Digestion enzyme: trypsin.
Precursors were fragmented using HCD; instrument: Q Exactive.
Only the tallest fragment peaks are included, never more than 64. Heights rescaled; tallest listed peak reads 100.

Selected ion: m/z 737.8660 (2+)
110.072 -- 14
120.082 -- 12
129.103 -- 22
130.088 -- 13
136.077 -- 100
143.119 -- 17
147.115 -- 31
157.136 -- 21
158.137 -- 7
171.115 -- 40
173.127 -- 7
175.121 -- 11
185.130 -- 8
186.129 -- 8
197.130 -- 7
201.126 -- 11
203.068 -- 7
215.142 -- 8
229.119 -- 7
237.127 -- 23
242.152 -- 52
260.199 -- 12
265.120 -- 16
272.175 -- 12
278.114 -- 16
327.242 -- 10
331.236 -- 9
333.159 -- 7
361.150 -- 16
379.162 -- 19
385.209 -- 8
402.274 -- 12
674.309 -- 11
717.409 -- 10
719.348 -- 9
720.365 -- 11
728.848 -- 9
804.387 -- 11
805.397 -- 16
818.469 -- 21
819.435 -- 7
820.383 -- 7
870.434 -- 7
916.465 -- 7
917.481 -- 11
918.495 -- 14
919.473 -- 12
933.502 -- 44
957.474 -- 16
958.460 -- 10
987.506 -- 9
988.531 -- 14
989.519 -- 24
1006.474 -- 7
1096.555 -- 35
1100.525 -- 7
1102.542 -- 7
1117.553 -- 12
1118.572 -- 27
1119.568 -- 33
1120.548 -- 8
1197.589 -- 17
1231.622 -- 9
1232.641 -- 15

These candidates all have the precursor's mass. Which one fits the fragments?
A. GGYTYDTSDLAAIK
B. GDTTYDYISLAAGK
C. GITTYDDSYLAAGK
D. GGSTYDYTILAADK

Option A.

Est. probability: 0.99
Fragment annotation: y1-H2O (129.103) | y1-NH3 (130.088) | Y immonium (136.077) | y1 (147.115) | y2 (260.199) | b3 (278.114) | y3 (331.236) | b4-H2O (361.150) | b4 (379.162) | y4 (402.274) | y7 (717.409) | precursor-H2O 2+ (728.848) | y8 (818.469) | y9-NH3 (916.465) | y9 (933.502) | y10 (1096.555) | y11 (1197.589)